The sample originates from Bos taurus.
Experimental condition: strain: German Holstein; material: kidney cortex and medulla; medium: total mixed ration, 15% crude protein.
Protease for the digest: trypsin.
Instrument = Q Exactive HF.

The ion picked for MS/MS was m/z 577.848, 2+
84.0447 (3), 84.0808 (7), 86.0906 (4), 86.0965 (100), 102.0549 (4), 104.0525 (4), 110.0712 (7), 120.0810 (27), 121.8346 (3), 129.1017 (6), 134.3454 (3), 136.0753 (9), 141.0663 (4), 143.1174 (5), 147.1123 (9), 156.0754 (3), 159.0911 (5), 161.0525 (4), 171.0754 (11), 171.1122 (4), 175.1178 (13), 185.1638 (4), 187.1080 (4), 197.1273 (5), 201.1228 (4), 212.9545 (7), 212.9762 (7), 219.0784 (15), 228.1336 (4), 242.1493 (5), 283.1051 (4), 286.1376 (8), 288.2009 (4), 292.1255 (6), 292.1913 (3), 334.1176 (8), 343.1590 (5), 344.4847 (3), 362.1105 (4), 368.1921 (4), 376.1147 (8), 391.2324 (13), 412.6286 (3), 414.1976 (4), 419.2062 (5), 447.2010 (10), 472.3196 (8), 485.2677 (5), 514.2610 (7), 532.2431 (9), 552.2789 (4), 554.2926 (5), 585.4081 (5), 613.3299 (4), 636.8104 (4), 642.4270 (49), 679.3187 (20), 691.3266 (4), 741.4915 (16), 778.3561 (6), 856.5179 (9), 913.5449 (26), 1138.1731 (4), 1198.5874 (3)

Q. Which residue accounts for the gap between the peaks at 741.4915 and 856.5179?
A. The residue mass of aspartate (D) is 115.0269, which matches the gap of 115.0264.

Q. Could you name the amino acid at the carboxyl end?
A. That is arginine (R).

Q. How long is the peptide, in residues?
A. It contains 12 residues.

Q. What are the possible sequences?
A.
#1 AGLGDVGLALLR (confident)

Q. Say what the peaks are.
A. 175.1178 (y1); 288.2009 (y2); 472.3196 (y4); 585.4081 (y5); 642.4270 (y6); 741.4915 (y7); 856.5179 (y8); 913.5449 (y9); 242.1493 (b3); 414.1976 (b5); 552.2789 (b7-H2O); 143.1174 (internal GL-CO); 171.1122 (internal GL); 228.1336 (internal GLG); 286.1376 (internal LGD); 343.1590 (internal GLGD); 86.0965 (imm. L/I)

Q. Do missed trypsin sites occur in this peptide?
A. No site was missed.

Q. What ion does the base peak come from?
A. m/z 86.0965 is identified as imm. L/I, representing the immonium ion of leucine or isoleucine.

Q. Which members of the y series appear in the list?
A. y1, y2, y4, y5, y6, y7, y8 and y9.